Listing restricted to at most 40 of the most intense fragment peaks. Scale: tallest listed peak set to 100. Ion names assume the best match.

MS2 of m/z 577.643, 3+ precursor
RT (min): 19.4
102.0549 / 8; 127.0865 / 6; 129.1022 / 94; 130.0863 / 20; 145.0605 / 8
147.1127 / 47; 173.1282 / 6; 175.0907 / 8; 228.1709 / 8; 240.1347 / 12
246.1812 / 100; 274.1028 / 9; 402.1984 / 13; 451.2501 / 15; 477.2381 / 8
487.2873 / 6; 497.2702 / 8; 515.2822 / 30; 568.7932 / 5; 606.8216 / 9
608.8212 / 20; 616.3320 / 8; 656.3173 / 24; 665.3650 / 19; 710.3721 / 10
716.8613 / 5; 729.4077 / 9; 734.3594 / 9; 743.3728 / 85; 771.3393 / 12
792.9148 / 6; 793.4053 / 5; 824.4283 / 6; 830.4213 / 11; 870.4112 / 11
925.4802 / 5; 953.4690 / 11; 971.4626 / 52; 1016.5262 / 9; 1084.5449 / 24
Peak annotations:
102.0549  imm. E
129.1022  y1-18
130.0863  y1-17
145.0605  b2
147.1127  y1
228.1709  y2-18
246.1812  y2
274.1028  b3
402.1984  b4
451.2501  y8^2
487.2873  a5
497.2702  b5-18
515.2822  b5
608.8212  y11^2
616.3320  b6
665.3650  y12^2
729.4077  y13^2
734.3594  b14-18^2
743.3728  b14^2
792.9148  b15^2
830.4213  b8
1016.5262  y9
Proposed peptide: SGEKITVDMGRPVDVK
Confidence: 0.99
Intensity explained: 71%
Bond coverage: 9 of 15
Taxon: Akkermansia muciniphila

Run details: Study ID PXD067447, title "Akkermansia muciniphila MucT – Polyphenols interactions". The material is from Akkermansia muciniphila ATCC BAA-835. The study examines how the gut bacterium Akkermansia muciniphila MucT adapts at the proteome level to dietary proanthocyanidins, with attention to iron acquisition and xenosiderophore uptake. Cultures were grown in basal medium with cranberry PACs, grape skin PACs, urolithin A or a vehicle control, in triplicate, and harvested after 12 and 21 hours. Experimental condition: strain: MucT (ATCC BAA-835); material: cells; medium: basal medium; treatment: vehicle control; time: 21 h. The sample was digested using trypsin. MS/MS on Orbitrap Exploris 480, fragmentation by HCD.